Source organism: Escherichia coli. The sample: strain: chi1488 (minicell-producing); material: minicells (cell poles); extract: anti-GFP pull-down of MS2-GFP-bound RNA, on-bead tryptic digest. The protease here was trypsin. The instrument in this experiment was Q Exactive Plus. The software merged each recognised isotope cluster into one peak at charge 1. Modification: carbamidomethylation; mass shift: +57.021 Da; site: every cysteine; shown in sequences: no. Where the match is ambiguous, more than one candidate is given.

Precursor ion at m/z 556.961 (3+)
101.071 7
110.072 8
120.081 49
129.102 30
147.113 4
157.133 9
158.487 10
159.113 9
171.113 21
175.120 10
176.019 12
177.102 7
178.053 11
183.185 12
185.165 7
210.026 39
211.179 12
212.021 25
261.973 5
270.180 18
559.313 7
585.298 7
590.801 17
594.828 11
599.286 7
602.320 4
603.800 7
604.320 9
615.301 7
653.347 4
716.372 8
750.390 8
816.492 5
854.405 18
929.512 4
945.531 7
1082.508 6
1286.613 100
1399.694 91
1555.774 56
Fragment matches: y11 1286.613; y12 1399.694; y14 1555.774; Imm-F 120.081; b2 171.113; b3 270.180; y7 854.405; Imm-H 110.072; y10++ 615.301; y5-NH3 585.298; y9 1082.508; y5 602.320
Possible identities:
  LGVLGFEVDHERNLA	99%
Modified residues: none; Share of listed intensity explained: 56%; Backbone bonds with an ion: 8 of 14; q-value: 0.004; Species: Escherichia coli; Neutral mass: 1667.861 Da; Specificity: one end was not made by the enzyme; Residues the ladder does not order: E7-V8, D9-H10, E11-A15